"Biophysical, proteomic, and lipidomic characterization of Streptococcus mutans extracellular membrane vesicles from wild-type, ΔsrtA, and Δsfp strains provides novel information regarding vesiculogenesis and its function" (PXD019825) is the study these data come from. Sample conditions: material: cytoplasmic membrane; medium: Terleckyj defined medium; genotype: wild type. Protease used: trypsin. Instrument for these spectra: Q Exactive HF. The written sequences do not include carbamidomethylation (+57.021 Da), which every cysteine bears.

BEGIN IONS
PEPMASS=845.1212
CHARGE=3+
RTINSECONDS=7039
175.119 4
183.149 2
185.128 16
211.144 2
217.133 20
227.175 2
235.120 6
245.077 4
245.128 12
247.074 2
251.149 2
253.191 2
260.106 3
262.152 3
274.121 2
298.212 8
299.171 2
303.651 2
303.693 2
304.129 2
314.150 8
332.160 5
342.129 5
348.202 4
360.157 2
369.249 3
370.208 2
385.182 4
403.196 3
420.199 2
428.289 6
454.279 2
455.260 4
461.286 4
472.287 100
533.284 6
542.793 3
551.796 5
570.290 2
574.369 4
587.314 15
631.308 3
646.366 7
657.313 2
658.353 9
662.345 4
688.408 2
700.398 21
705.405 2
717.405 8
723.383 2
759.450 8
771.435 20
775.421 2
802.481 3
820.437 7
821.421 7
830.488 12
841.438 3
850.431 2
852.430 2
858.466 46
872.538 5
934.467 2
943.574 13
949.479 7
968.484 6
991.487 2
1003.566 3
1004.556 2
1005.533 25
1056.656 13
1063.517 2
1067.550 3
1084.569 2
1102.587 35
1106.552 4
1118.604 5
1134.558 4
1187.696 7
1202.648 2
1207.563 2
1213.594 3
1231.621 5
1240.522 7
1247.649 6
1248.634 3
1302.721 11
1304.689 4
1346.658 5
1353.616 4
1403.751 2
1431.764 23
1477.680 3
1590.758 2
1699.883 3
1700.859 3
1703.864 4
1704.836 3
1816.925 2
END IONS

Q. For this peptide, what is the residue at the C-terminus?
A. Arginine, written R.

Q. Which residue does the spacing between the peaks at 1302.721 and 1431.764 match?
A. The separation is 129.043, consistent with glutamate (E) at residue mass 129.043.

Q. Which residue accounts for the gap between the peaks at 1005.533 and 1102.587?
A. Delta = 97.054; match: proline (P) (residue mass 97.053).

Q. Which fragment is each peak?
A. y1 +R = 175.119; y2 +S = 262.152; y4 +PI = 472.287; y5 +D = 587.314; y6 +L = 700.398; y7 +A = 771.435; y8 +S = 858.466; y9 +F = 1005.533; y10 +P = 1102.587; y10(2+) = 551.796; y11 +E = 1231.621; y12 +D = 1346.658; y15 +LLM = 1703.864; y15(2+) = 852.430; b2 +AI = 185.128; b3 +I = 298.212; b4 +A = 369.249; b7 +NPH = 717.405; b8 +I = 830.488; b9 +L = 943.574; b10 +L = 1056.656; b11 +M = 1187.696; b12 +D = 1302.721; b13 +E = 1431.764; y4-H2O = 454.279; y4-NH3 = 455.260; y5-NH3 = 570.290; y8-NH3 = 841.438; y10-H2O = 1084.569; y10-H2O(2+) = 542.793; internal-PI-CO = 183.149; internal-PI = 211.144; internal-PF-CO = 217.133; internal-II = 227.175; internal-PH = 235.120; internal-DE = 245.077; internal-PF = 245.128; internal-MD = 247.074; internal-HI = 251.149; internal-IAN = 299.171; internal-PFS-H2O = 314.150; internal-PFS = 332.160; internal-DEP = 342.129; internal-PHI = 348.202; internal-LMD = 360.157; internal-PFSA = 403.196; internal-ANPH = 420.199; internal-PHIL = 461.286; internal-PHILL = 574.369; internal-PFSALD = 631.308

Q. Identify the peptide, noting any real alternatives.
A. AIIANPHILLMDEPFSALDPISR (almost certain, 99%)

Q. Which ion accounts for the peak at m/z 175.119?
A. m/z 175.119 is y1: the last residue (R), charge 1+.

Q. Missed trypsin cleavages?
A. No missed sites.

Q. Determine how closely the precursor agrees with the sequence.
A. The m/z should be 845.1210 in theory, so the error is +0.3 ppm.

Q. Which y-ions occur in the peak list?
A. y1, y2, y4, y5, y6, y7, y8, y9, y10, y11, y12 and y15.